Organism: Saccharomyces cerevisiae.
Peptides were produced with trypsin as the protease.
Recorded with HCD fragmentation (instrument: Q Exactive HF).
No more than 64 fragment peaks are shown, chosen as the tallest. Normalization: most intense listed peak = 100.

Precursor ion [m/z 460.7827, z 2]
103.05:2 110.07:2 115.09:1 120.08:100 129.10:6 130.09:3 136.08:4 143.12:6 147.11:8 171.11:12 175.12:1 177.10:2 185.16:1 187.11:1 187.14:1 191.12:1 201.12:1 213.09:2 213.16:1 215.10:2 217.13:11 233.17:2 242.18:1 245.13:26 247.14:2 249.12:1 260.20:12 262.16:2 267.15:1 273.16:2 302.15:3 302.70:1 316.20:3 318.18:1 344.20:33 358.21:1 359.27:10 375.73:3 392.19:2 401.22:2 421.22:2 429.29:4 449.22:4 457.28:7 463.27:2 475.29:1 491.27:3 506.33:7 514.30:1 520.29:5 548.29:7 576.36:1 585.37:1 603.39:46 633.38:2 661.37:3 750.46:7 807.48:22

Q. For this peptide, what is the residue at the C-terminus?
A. K, that is, lysine.

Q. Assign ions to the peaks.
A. 120.08 F immonium; 603.39 y5; 344.20 internal PFV; 245.13 internal FP; 807.48 y7; 171.11 b2; 260.20 y2; 217.13 internal FP-CO; 359.27 y3; 147.11 y1; 457.28 internal PFVL; 750.46 y6; 506.33 y4; 129.10 y1-H2O; 143.12 a2; 449.22 internal GFPF; 130.09 y1-NH3; 302.15 internal GFP; 375.73 y6^2; 661.37 b6; 491.27 internal FPFV; 247.14 internal FV; 633.38 a6; 242.18 y2-H2O; 185.16 internal VL-CO; 213.16 internal VL; 318.18 b3

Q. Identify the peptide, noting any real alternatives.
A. LGFPFVLK
Estimated confidence: 99%

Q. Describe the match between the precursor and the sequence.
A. Calculated m/z 460.7838 implies an error of -2.5 ppm.

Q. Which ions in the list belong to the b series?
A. b2, b3 and b6.

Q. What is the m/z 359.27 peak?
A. m/z 359.27 is y3: the last 3 residues (VLK), charge 1+.

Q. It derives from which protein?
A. Phosphoribosylaminoimidazole carboxylase (ADE2, P21264), residues 141 to 148.